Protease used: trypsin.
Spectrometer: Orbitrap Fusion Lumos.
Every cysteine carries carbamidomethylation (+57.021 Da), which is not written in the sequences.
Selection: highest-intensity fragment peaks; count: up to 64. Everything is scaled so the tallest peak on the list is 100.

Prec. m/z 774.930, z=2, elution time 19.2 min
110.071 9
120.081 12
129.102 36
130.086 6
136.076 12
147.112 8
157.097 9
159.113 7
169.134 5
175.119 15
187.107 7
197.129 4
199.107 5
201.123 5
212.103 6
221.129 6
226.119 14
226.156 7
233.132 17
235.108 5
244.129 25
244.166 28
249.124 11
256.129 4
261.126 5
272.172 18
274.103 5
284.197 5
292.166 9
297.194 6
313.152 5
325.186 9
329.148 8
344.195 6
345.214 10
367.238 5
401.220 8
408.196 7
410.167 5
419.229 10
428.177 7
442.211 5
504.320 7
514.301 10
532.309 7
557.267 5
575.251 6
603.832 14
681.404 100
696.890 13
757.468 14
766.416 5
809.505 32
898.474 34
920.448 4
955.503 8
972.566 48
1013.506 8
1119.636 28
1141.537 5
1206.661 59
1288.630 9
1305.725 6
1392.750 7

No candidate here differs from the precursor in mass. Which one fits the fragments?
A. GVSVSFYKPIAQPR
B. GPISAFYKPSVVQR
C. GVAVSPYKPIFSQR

Choose A, GVSVSFYKPIAQPR. The b and y ion matches total 13 for A, 1 for B and 4 for C.

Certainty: very high
Peak assignments: 175.119 (y(1)), 272.172 (y(2)), 681.404 (y(6)), 809.505 (y(7)), 972.566 (y(8)), 1119.636 (y(9)), 1206.661 (y(10)), 603.832 (y(10)++), 1305.725 (y(11)), 1392.750 (y(12)), 696.890 (y(12)++), 157.097 (b(2)), 244.129 (b(3)), 226.119 (b(3)-H2O), 325.186 (b(4)-H2O), 129.102 (a(2)), 766.416 (parent-NH3++), 159.113 (internal VS-CO), 187.107 (internal VS), 226.156 (internal KP), 235.108 (internal SF), 292.166 (internal YK), 120.081 (F immonium), 136.076 (Y immonium)